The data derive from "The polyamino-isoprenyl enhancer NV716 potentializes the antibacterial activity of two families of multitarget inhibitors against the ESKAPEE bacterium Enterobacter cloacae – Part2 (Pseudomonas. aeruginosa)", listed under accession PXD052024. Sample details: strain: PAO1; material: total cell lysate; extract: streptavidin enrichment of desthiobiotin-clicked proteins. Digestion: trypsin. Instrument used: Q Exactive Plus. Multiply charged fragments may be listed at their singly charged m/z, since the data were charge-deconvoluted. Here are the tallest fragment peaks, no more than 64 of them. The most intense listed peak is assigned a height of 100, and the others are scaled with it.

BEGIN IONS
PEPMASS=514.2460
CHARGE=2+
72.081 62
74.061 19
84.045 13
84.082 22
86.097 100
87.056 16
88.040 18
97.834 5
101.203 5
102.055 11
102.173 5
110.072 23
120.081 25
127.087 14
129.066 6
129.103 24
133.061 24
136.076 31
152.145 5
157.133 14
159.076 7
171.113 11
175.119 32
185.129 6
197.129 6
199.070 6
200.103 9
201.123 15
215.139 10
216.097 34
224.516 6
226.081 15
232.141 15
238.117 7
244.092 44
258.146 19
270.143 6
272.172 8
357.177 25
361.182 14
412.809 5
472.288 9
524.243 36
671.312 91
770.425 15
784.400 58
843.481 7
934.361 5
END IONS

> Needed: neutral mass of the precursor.
Mass (neutral) 1026.477 Da, computed as (m/z − 1.00728) × 2.

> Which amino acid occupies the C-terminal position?
Arginine, i.e. R.

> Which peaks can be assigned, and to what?
y(1) (175.119); y(2) (232.141); y(3) (361.182); y(4) (524.243); y(5) (671.312); y(6) (784.400); b(2) (244.092); b(3) (357.177); b(2)-H2O (226.081); a(1) (87.056); a(2) (216.097); imm(E-H2O) (84.045); imm(L/I) (86.097); imm(E) (102.055); imm(F) (120.081); imm(Y) (136.076)

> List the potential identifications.
NELFYEGR - 99%

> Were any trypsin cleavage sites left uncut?
No, none.

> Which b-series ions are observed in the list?
b2 and b3.